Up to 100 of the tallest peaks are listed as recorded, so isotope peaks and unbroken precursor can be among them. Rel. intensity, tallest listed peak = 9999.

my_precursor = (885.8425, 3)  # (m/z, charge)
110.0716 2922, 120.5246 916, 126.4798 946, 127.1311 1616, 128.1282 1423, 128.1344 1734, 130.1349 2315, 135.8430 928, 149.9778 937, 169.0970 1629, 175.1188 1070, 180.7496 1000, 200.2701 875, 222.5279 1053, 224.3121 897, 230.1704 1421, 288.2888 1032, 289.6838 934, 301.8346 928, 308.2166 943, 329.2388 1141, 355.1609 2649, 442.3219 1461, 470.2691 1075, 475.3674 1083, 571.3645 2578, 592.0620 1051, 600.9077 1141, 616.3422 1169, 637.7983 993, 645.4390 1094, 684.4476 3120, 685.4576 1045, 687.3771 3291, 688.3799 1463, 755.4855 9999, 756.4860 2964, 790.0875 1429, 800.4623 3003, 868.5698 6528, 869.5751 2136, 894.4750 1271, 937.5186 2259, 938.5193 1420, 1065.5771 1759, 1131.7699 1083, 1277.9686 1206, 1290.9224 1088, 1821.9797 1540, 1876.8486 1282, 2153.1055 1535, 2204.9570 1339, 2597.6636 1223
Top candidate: [TMT6plex]-VLELAIPASPEQIQHLAGAIAER 99%
Formula: C116[13C]4H200N31[15N]O35 | Monoisotopic mass: 2654.4958 Da | Precursor error: +3.7 ppm | Share of listed intensity explained: 68% | Protein's organism: Oryctolagus cuniculus
Peaks accounted for: 175.1188 y1, 616.3422 y6, 687.3771 y7, 800.4623 y8, 937.5186 y9, 1065.5771 y10, 894.4750 y17^2+, 329.2388 b1, 442.3219 b2, 571.3645 b3, 684.4476 b4, 755.4855 b5, 868.5698 b6, 470.2691 y4-H2O, 169.0970 internal-PA, 355.1609 internal-PEQ, 110.0716 Imm-H, 230.1704 intact tag, 127.1311 reporter ion, 128.1282 reporter ion, 128.1344 reporter ion, 130.1349 reporter ion, 688.3799 y7 13C, 756.4860 b5 13C, 869.5751 b6 13C, 938.5193 y9 13C

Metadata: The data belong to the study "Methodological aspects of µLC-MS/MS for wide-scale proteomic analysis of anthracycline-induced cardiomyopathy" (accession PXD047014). Material from Oryctolagus cuniculus was analysed. Sample details: strain: New Zealand White; material: left ventricular myocardium; tmt channels: daunorubicin-treated and saline control, 3 animals each. Protease used: trypsin. Measured on Q Exactive (HCD).